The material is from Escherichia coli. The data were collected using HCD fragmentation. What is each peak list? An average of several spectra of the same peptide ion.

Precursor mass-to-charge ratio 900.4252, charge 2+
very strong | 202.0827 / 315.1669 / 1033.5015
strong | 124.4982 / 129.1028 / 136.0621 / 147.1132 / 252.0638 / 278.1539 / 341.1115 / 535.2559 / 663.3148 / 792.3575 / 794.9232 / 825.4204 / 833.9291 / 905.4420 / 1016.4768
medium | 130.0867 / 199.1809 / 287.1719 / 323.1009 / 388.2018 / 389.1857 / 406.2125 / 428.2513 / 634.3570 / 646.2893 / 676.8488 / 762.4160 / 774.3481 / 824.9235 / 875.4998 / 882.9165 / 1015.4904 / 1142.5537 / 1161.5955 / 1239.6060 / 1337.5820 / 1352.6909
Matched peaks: 147.1132 y1 +K; 278.1539 y2 +M; 406.2125 y3 +Q; 535.2559 y4 +E; 663.3148 y5 +Q; 792.3575 y6 +E; 905.4420 y7 +L; 1033.5015 y8 +Q; 1161.5955 y9 +K; 129.1028 y1-H2O; 130.0867 y1-NH3; 388.2018 y3-H2O; 389.1857 y3-NH3; 646.2893 y5-NH3; 774.3481 y6-H2O; 1015.4904 y8-H2O; 1016.4768 y8-NH3
What it could be:
1. MS[Phospho]NIIKQLEQEQMK, probability 0.99
Elemental formula: C72H127N20O27PS2
Intensity explained: 40%
Backbone bonds with an ion: 9 of 13
Protein's organism: Escherichia coli
Order not fixed by the main ion series: M1-I5